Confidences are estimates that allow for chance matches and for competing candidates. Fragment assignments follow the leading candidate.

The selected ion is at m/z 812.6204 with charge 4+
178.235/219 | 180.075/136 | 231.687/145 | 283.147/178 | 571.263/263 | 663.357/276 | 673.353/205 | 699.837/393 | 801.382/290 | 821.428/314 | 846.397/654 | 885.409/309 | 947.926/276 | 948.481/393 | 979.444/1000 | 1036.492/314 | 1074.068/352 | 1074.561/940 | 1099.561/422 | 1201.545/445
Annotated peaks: [(571.26, "b5"), (801.38, "y21 3+"), (846.40, "b7"), (885.41, "y15 2+"), (979.44, "y17 2+"), (1201.55, "y21 2+")]
Sequence: C[+57.0215]PEALFQPSFLGMEAC[+57.0215]GIHETTYNSIM[+15.9949]K [55%]

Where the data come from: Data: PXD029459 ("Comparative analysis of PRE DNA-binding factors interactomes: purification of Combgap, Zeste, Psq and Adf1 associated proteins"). Organism of origin: Drosophila melanogaster. Sample details: strain: S2 cells; material: nuclear extract; extract: immunoprecipitation eluate. Digestion: trypsin. The peptides were measured on Orbitrap Fusion Lumos.